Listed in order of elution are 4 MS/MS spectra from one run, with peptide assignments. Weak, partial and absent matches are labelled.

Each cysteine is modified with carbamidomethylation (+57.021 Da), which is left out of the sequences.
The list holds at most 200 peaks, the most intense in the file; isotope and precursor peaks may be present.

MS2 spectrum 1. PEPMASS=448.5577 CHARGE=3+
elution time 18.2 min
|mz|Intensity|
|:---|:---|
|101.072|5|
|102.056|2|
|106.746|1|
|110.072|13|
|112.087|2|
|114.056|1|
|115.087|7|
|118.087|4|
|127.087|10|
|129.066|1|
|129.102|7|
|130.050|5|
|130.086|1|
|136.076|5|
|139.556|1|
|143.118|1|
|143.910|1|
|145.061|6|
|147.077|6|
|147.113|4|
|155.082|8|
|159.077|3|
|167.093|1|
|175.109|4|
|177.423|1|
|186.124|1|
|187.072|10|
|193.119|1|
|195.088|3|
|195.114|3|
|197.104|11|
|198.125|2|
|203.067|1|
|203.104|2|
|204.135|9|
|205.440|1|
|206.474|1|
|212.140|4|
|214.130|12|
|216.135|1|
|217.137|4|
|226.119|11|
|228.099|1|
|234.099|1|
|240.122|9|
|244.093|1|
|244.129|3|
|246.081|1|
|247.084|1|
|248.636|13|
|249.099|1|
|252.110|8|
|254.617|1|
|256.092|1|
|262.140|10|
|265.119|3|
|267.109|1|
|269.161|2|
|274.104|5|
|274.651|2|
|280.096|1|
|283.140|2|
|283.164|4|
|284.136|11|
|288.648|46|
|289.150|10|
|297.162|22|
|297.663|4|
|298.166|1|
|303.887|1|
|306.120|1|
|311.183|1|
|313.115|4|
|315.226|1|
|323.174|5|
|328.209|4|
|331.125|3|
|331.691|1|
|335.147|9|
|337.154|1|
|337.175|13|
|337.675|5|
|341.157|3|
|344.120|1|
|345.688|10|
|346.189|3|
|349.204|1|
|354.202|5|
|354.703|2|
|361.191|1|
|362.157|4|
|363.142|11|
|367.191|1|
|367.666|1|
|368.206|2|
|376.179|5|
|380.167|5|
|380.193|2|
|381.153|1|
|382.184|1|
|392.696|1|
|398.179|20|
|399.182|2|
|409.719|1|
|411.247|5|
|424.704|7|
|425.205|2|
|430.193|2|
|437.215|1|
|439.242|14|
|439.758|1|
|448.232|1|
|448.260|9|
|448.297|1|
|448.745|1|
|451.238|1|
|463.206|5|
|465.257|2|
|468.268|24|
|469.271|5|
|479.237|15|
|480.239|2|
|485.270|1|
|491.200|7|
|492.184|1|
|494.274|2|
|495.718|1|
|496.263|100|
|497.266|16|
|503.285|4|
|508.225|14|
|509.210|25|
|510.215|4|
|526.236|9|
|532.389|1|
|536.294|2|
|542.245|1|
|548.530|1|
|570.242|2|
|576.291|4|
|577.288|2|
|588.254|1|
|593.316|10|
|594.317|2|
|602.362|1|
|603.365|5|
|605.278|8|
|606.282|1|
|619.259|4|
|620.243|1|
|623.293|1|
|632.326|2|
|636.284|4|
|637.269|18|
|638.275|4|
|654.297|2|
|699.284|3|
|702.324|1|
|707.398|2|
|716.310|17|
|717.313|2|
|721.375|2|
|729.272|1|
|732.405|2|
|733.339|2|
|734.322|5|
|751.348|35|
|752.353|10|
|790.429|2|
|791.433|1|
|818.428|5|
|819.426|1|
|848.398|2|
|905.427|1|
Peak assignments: 147.08 y1, 284.14 y2, 341.16 y3, 398.18 y4, 526.24 y5, 654.30 y6, 751.35 y7, 376.18 y7 2+, 848.40 y8, 424.70 y8 2+, 905.43 y9, 214.13 b2, 311.18 b3, 439.24 b4, 496.26 b5, 248.64 b5 2+, 593.32 b6, 297.16 b6 2+, 345.69 b7 2+, 818.43 b8, 409.72 b8 2+, 129.07 y1-H2O, 130.05 y1-NH3, 267.11 y2-NH3, 380.17 y4-H2O, 381.15 y4-NH3, 509.21 y5-NH3, 637.27 y6-NH3, 734.32 y7-NH3, 367.67 y7-NH3 2+, 197.10 b2-NH3, 479.24 b5-NH3, 240.12 b5-NH3 2+, 576.29 b6-NH3, 288.65 b6-NH3 2+, 337.18 b7-NH3 2+, 411.25 a4, 468.27 a5, 790.43 a8, 127.09 int(GP-CO), 155.08 int(GP), 167.09 int(GH-CO), 195.09 int(GH), 195.11 int(PP), 198.13 int(PQ-CO), 226.12 int(PQ), 252.11 int(GGH), 283.14 int(PQG), 323.17 int(PPQ), 380.19 int(PQGP), 605.28 int(PQQGGH), 101.07 imm Q, 110.07 imm H, 112.09 imm R-NH3, 289.15 b6-NH3 2+ 13C, 297.66 b6 2+ 13C, 298.17 b6 2+ 13C2, 337.68 b7-NH3 2+ 13C, 346.19 b7 2+ 13C, 399.18 y4 13C, 425.21 y8 2+ 13C, 469.27 a5 13C, 480.24 b5-NH3 13C, 497.27 b5 13C, 510.22 y5-NH3 13C, 594.32 b6 13C, 606.28 int(PQQGGH) 13C, 638.28 y6-NH3 13C, 752.35 y7 13C, 791.43 a8 13C, 819.43 b8 13C
Ranked matches:
- GRPQGPPQQGGHQ - 99%
Modifications: none
Chemical formula: C55H86N22O18
Bonds covered: 11 of 12
Protein: Salivary acidic proline-rich phosphoprotein 1/2 (PRH1, P02810)
Protein positions: 123-135

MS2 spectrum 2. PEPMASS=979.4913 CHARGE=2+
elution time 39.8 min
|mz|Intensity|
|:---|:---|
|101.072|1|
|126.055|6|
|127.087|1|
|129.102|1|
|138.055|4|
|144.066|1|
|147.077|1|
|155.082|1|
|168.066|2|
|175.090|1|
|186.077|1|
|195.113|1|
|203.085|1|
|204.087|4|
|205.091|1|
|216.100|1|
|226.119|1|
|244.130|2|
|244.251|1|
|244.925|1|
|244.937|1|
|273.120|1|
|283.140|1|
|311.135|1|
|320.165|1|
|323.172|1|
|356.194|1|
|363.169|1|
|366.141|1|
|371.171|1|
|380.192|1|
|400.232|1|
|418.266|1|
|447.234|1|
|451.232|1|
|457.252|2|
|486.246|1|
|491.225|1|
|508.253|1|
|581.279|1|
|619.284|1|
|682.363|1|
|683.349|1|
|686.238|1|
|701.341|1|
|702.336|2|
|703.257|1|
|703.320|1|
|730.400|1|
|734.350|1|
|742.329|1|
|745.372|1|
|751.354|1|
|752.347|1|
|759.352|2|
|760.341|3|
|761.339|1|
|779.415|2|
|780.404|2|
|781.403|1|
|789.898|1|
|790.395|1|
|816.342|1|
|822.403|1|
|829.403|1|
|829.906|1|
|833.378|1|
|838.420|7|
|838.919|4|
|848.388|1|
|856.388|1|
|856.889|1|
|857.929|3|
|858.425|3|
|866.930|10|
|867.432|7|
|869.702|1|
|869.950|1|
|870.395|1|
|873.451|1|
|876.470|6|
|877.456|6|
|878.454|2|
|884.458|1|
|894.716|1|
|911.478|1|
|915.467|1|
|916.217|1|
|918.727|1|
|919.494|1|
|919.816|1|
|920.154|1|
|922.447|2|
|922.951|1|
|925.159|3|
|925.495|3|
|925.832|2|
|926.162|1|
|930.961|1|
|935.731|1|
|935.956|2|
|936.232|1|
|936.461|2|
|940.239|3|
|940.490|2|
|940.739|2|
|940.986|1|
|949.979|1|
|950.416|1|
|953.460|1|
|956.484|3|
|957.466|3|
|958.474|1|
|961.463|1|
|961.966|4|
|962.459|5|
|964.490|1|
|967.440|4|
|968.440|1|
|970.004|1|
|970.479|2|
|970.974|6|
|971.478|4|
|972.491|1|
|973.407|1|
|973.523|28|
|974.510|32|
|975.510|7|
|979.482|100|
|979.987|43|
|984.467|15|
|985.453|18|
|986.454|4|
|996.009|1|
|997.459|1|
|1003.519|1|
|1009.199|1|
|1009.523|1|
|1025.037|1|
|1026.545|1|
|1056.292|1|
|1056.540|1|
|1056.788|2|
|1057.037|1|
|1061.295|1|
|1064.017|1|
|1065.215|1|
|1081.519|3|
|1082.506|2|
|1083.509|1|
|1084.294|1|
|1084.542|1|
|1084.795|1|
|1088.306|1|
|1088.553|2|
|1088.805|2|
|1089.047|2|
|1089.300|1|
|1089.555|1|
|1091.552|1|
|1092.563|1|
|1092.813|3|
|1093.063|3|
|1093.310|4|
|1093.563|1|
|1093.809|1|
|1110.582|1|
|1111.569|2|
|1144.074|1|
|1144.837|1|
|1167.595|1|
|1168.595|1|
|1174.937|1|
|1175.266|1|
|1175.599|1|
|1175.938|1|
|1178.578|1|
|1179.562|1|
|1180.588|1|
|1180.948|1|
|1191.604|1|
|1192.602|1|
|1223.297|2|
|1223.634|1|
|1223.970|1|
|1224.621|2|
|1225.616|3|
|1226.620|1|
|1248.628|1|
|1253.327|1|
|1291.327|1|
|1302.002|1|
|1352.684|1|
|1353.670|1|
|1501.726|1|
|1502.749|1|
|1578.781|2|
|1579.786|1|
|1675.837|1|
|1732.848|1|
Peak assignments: 147.08 y1, 244.13 y2, 400.23 y3, 457.25 y4, 682.36 y6, 779.42 y7, 876.47 y8, 973.52 y9, 1110.58 y10, 1167.60 y11, 1224.62 y12, 1353.67 y13, 1578.78 y15, 789.90 y15 2+, 1675.84 y16, 838.42 y16 2+, 1732.85 y17, 866.93 y17 2+, 930.96 y18 2+, 226.12 b2, 283.14 b3, 380.19 b4, 734.35 b7, 848.39 b9, 985.45 b10, 1082.51 b11, 1179.56 b12, 1501.73 b15, 857.93 b17 2+, 829.91 y16-NH3 2+, 922.45 y18-NH3 2+, 363.17 b4-NH3, 967.44 b10-H2O, 581.28 b12-H2O 2+, 970.48 prec-H2O 2+, 970.97 prec-NH3 2+, 979.48 prec 2+, 127.09 int(GP-CO), 155.08 int(GP), 195.11 int(PP), 323.17 int(PPQ), 101.07 imm Q, 790.40 y15 2+ 13C, 838.92 y16 2+ 13C, 858.43 b17 2+ 13C, 867.43 y17 2+ 13C, 922.95 y18-NH3 2+ 13C, 968.44 b10-H2O 13C, 971.48 prec-NH3 2+ 13C, 979.99 prec 2+ 13C, 986.45 b10 13C, 1083.51 b11 13C, 1168.60 y11 13C, 1579.79 y15 13C
Ranked matches:
- PQGPPQQ[Deamidated]GGHPPPPQGRPQ - 60%
- PQGPPQ[Deamidated]QGGHPPPPQGRPQ - 40%
Same sequence; the site is what is uncertain.
Protein: Salivary acidic proline-rich phosphoprotein 1/2 (PRH1, P02810)
Protein positions: 91-109

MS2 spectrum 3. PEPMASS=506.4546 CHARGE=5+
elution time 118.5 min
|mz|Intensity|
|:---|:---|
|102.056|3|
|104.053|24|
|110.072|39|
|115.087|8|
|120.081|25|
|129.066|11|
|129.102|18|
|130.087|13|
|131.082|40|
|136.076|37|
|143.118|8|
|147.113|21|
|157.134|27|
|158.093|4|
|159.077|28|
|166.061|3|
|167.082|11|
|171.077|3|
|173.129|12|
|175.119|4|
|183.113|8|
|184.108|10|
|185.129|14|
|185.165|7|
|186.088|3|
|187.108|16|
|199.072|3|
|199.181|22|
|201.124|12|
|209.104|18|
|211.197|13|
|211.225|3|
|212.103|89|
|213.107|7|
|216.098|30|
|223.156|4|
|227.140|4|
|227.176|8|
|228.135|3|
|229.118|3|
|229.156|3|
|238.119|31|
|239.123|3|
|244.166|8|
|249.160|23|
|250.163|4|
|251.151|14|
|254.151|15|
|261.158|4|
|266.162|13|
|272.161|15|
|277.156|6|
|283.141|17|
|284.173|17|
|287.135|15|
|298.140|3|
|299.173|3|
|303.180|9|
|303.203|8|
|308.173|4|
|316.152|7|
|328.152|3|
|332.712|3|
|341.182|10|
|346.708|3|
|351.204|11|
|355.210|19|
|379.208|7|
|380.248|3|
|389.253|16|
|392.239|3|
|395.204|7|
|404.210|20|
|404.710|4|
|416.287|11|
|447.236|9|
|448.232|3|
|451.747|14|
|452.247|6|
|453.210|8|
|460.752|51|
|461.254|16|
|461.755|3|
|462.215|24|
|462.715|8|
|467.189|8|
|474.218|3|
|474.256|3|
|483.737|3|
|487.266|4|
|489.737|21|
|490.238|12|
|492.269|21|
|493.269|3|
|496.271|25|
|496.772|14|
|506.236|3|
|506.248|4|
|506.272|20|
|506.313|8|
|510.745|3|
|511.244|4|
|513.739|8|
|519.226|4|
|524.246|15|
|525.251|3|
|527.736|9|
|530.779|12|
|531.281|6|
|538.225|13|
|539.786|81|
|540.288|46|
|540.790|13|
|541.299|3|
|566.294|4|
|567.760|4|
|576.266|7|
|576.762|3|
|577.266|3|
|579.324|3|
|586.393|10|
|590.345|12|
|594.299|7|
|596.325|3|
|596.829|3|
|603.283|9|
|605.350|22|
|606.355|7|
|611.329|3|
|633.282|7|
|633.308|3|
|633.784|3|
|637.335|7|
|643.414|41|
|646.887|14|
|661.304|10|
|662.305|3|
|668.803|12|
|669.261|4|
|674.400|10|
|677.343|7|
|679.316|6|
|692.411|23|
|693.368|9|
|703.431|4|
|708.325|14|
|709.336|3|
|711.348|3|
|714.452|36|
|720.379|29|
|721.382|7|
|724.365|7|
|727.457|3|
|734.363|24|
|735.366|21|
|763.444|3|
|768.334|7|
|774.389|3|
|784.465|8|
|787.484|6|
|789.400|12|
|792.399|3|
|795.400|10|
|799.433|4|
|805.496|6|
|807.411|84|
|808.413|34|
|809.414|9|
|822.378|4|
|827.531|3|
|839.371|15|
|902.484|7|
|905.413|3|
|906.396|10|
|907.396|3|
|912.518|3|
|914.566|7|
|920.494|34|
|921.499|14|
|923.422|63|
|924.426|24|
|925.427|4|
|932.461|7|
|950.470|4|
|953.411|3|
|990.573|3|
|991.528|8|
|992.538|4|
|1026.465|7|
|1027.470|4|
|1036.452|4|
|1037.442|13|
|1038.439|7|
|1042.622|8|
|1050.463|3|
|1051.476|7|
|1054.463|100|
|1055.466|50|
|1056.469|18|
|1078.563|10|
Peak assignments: 147.11 y1, 284.17 y2, 355.21 y3, 492.27 y4, 605.35 y5, 303.18 y5 2+, 720.38 y6, 807.41 y7, 404.21 y7 2+, 920.49 y8, 460.75 y8 2+, 991.53 y9, 496.27 y9 2+, 1078.56 y10, 539.79 y10 2+, 596.33 y11 2+, 216.10 b2, 287.14 b3, 594.30 b6, 693.37 b7, 923.42 b9, 462.22 b9 2+, 1054.46 b10, 527.74 b10 2+, 576.27 b11 2+, 633.28 b12 2+, 668.80 b13 2+, 129.10 y1-H2O, 130.09 y1-NH3, 266.16 y2-H2O, 474.26 y4-H2O, 789.40 y7-H2O, 395.20 y7-H2O 2+, 902.48 y8-H2O, 451.75 y8-H2O 2+, 487.27 y9-H2O 2+, 530.78 y10-H2O 2+, 199.07 b2-NH3, 905.41 b9-H2O, 906.40 b9-NH3, 453.21 b9-H2O 2+, 1036.45 b10-H2O, 1037.44 b10-NH3, 519.23 b10-NH3 2+, 1026.47 a10, 131.08 int(SA-CO), 157.13 int(AL-CO), 158.09 int(NA-CO), 159.08 int(SA), 173.13 int(LS-CO), 183.11 int(LS-H2O), 184.11 int(PN-CO), 185.13 int(AL), 186.09 int(NA), 201.12 int(LS), 209.10 int(AH), 212.10 int(PN), 223.16 int(LH-CO), 229.12 int(DL), 251.15 int(LH), 254.15 int(ALS-H2O), 272.16 int(ALS), 283.14 int(PNA), 298.14 int(LSD-H2O), 299.17 int(NAL), 308.17 int(VAH), 316.15 int(LSD), 379.21 int(AVAH), 467.19 int(HVDD), 104.05 imm M, 110.07 imm H, 213.11 int(PN) 13C, 404.71 y7 2+ 13C, 452.25 y8-H2O 2+ 13C, 461.25 y8 2+ 13C, 461.76 y8 2+ 13C2, 462.72 b9 2+ 13C, 493.27 y4 13C, 496.77 y9 2+ 13C, 531.28 y10-H2O 2+ 13C, 540.29 y10 2+ 13C, 540.79 y10 2+ 13C2, 576.76 b11 2+ 13C, 577.27 b11 2+ 13C2, 596.83 y11 2+ 13C, 606.36 y5 13C, 633.78 b12 2+ 13C, 721.38 y6 13C, 808.41 y7 13C, 809.41 y7 13C2, 907.40 b9-NH3 13C, 921.50 y8 13C, 924.43 b9 13C, 925.43 b9 13C2, 992.54 y9 13C, 1027.47 a10 13C, 1038.44 b10-NH3 13C, 1055.47 b10 13C, 1056.47 b10 13C2
Ranked matches:
- TNAVAHVDDMPNALSALSDLHAHK at M+1 - 90%
Modifications: none
Chemical formula: C107H171N33O36S
Bonds covered: 19 of 23
Protein: Hemoglobin subunit alpha (HBA1, P69905)
Protein positions: 68-91

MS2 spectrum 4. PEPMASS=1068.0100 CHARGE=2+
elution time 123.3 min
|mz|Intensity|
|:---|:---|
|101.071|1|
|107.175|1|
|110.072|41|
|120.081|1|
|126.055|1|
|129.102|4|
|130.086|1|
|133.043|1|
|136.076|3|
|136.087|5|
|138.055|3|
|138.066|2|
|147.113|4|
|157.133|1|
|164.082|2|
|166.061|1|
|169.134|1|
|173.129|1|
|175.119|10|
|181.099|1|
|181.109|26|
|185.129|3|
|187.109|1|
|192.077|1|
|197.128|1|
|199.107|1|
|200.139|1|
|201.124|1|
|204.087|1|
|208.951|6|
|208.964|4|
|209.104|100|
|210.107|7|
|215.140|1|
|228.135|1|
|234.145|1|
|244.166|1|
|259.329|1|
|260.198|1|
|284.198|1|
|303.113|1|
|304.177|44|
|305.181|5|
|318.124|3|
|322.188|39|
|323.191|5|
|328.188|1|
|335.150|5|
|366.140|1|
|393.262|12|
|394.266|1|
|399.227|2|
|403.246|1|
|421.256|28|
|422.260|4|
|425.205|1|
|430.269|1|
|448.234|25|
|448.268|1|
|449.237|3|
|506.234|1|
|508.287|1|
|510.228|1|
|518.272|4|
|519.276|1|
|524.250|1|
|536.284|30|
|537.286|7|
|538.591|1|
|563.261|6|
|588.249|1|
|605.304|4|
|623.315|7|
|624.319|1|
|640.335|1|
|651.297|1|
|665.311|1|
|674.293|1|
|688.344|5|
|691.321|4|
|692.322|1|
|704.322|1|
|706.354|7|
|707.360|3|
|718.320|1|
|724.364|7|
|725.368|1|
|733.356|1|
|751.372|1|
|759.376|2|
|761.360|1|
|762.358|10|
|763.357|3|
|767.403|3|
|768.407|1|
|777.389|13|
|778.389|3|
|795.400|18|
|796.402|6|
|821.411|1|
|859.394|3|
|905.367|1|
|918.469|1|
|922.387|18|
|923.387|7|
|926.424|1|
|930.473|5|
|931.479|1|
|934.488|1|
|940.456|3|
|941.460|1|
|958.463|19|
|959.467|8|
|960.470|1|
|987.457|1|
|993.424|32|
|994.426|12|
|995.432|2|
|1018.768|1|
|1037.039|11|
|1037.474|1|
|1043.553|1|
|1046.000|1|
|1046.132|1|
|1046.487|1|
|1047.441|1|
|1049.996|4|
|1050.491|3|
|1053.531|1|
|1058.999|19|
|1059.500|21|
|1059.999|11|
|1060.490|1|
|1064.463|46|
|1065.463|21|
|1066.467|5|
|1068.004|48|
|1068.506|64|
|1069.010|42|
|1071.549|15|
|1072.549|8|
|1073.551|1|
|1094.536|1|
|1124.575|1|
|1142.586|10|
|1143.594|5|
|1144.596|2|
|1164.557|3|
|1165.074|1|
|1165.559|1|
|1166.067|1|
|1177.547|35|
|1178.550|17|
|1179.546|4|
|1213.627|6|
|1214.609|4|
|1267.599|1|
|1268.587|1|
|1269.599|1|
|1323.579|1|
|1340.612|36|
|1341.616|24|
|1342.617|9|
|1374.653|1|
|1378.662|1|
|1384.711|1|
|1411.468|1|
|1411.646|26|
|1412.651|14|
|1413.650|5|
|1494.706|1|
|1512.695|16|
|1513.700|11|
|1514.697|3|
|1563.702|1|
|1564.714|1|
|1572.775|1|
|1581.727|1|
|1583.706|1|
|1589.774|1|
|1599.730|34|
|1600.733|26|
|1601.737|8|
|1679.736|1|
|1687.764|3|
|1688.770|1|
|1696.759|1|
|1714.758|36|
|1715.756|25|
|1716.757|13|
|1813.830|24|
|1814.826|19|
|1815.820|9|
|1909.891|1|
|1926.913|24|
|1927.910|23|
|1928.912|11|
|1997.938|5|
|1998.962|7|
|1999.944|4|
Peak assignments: 175.12 y1, 335.15 y2, 448.23 y3, 563.26 y4, 691.32 y5, 762.36 y6, 922.39 y7, 993.42 y8, 1064.46 y9, 1177.55 y10, 1340.61 y11, 1411.65 y12, 1512.70 y13, 1599.73 y14, 1714.76 y15, 1813.83 y16, 1926.91 y17, 1997.94 y18, 209.10 b2, 322.19 b3, 421.26 b4, 536.28 b5, 623.32 b6, 724.36 b7, 795.40 b8, 958.46 b9, 1071.55 b10, 1142.59 b11, 1213.63 b12, 1687.76 b16, 318.12 y2-NH3, 674.29 y5-NH3, 905.37 y7-NH3, 1047.44 y9-NH3, 1323.58 y11-NH3, 1581.73 y14-H2O, 1696.76 y15-H2O, 1909.89 y17-NH3, 304.18 b3-H2O, 403.25 b4-H2O, 518.27 b5-H2O, 605.30 b6-H2O, 706.35 b7-H2O, 777.39 b8-H2O, 940.46 b9-H2O, 1053.53 b10-H2O, 1124.58 b11-H2O, 181.11 a2, 393.26 a4, 508.29 a5, 767.40 a8, 930.47 a9, 1043.55 a10, 1059.00 prec-H2O 2+, 1068.00 prec 2+, 157.13 int(AL-CO), 185.13 int(AL), 284.20 int(ALV), 303.11 int(AAC), 328.19 int(LVD), 399.23 int(ALVD), 449.24 int(TAYL), 101.07 imm Q, 110.07 imm H, 133.04 imm C(cam), 136.08 imm Y, 210.11 b2 13C, 305.18 b3-H2O 13C, 323.19 b3 13C, 394.27 a4 13C, 422.26 b4 13C, 519.28 b5-H2O 13C, 537.29 b5 13C, 624.32 b6 13C, 692.32 y5 13C, 707.36 b7-H2O 13C, 725.37 b7 13C, 763.36 y6 13C, 768.41 a8 13C, 778.39 b8-H2O 13C, 796.40 b8 13C, 923.39 y7 13C, 931.48 a9 13C, 941.46 b9-H2O 13C, 959.47 b9 13C, 960.47 b9 13C2, 994.43 y8 13C, 995.43 y8 13C2, 1059.50 prec-H2O 2+ 13C, 1060.00 prec-H2O 2+ 13C2, 1065.46 y9 13C, 1066.47 y9 13C2, 1068.51 prec 2+ 13C, 1069.01 prec 2+ 13C2, 1072.55 b10 13C, 1073.55 b10 13C2, 1143.59 b11 13C, 1144.60 b11 13C2, 1178.55 y10 13C, 1179.55 y10 13C2, 1341.62 y11 13C, 1342.62 y11 13C2, 1412.65 y12 13C, 1413.65 y12 13C2, 1513.70 y13 13C, 1514.70 y13 13C2, 1600.73 y14 13C, 1601.74 y14 13C2, 1688.77 b16 13C, 1715.76 y15 13C, 1716.76 y15 13C2, 1814.83 y16 13C, 1815.82 y16 13C2, 1927.91 y17 13C, 1928.91 y17 13C2
Ranked matches:
- HALVDSTAYLAACAQDLCR - 99%
Modifications: only the fixed ones
Chemical formula: C89H143N27O30S2
Bonds covered: 18 of 18
Protein: Mucin-5B (MUC5B, Q9HC84)
Protein positions: 275-293

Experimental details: Sample: Homo sapiens. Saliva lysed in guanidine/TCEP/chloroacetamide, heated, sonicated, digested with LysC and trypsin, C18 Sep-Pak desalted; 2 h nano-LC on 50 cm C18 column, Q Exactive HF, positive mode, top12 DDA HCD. Conditions of this sample: material: stimulated saliva; extract: LysC and trypsin digest; method: nano-LC C18 reversed phase, Q Exactive HF, top12 DDA HCD. Fragmentation by HCD.